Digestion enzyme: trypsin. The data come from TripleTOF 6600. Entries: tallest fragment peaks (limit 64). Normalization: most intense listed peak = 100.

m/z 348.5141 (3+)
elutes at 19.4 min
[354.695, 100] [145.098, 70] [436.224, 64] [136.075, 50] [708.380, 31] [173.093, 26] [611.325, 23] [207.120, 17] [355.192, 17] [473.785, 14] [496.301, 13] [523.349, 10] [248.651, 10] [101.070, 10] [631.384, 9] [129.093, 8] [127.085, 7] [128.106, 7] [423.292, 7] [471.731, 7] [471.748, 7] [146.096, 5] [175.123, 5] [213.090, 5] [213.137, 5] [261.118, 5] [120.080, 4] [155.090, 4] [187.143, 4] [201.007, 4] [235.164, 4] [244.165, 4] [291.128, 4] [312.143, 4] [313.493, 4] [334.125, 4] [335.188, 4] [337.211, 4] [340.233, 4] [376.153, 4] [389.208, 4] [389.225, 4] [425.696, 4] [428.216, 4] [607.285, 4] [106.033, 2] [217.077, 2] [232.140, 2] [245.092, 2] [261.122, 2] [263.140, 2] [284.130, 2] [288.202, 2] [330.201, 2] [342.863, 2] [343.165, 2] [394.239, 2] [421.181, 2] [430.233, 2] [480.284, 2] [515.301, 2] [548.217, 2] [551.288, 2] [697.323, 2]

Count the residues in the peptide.
Number of residues: 9.

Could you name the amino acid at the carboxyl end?
The residue is arginine (R).

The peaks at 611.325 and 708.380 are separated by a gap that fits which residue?
A residue mass of 97.053, that of proline (P), matches the observed gap of 97.055.

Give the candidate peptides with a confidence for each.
{"TAYPDAHIR": 0.99}

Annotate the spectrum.
| m/z | ion |
|---|---|
| 136.075 | Imm-Y |
| 145.098 | a_2 |
| 173.093 | b_2 |
| 175.123 | y_1 |
| 213.090 | internal-PD |
| 213.137 | y_3++ |
| 248.651 | y_4++ |
| 261.122 | internal-YP |
| 284.130 | internal-PDA |
| 288.202 | y_2 |
| 354.695 | y_6++ |
| 355.192 | y_6++ M+1 |
| 376.153 | internal-YPD |
| 421.181 | internal-PDAH |
| 436.224 | y_7++ |
| 471.748 | y_8++ |
| 496.301 | y_4 |
| 548.217 | b_5 |
| 611.325 | y_5 |
| 708.380 | y_6 |